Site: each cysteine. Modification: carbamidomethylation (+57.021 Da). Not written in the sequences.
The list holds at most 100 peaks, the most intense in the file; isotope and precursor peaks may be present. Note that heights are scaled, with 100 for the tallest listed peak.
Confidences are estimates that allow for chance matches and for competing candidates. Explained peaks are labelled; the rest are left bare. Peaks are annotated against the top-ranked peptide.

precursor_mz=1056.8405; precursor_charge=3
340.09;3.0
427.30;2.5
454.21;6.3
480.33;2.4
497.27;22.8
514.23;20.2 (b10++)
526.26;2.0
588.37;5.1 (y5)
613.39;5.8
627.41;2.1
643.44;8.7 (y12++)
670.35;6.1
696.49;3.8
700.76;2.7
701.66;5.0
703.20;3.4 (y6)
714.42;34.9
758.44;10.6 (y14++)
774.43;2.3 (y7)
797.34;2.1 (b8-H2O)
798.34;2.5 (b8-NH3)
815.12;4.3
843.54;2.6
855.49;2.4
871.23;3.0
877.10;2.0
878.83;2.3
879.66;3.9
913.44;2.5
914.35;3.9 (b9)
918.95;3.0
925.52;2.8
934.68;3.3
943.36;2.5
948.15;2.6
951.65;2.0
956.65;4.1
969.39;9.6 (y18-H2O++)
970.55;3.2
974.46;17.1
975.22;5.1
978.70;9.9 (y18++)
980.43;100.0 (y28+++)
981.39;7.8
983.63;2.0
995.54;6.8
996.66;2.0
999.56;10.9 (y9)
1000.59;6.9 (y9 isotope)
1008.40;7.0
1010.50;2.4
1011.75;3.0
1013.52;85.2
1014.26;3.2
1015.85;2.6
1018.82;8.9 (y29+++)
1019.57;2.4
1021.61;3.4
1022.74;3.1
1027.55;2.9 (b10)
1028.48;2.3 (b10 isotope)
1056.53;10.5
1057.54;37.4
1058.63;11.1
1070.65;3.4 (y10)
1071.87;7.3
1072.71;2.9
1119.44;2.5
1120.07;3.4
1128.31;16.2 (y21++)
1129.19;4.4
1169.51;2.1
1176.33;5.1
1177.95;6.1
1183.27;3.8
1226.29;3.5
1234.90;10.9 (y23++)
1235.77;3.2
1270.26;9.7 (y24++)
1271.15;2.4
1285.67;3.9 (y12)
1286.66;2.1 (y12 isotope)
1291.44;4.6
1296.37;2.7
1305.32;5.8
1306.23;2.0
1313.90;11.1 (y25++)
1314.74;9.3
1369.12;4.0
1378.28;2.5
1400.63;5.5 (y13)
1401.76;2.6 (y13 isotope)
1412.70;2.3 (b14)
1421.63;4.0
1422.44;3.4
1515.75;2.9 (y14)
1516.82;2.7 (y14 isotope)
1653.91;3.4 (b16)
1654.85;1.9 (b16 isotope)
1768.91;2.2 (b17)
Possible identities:
  DDPSQSANVLGEAQKLN[Deamidated]DSQAPKADAQQNK (prob. 98%)
Backbone bonds with an ion: 17 of 29 | Protein: Immunoglobulin G-binding protein A (spa, P38507) | Protein's organism: Staphylococcus aureus | Order taken from the database: P3-Q5, N8-V9, G11-E12, A13-Q14, K15-L16, S19-Q20, P22-K23, A26-K30

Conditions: The sample was prepared from Homo sapiens. Sample conditions: extract: chromatin immunoprecipitation, on-bead tryptic digest. The proteins underwent trypsin digestion. Run on LTQ Orbitrap Velos, fragmented with CID. MS2 resolution: low (0.5 m/z tolerance).